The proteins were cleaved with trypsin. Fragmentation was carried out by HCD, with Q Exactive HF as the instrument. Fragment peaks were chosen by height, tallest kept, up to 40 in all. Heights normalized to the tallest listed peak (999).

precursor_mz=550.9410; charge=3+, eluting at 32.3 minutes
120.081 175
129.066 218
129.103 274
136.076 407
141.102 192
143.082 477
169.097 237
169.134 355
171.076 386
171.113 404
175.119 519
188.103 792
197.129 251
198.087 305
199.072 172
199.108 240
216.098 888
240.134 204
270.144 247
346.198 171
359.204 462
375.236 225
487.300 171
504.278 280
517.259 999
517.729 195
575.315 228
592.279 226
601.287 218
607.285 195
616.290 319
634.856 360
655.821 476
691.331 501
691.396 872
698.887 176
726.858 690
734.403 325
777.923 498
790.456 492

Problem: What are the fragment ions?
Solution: 175.119 y1, 359.204 y3, 487.300 y4, 346.198 y6 2+, 790.456 y7, 655.821 y11 2+, 726.858 y13 2+, 517.259 y14 3+, 199.108 b2, 270.144 b3, 171.113 a2, 240.134 int. PAA, 120.081 F immonium

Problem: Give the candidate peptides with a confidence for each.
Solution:
1. TPAAC[Carbamidomethyl]C[Carbamidomethyl]SLVGFKPSR - 99%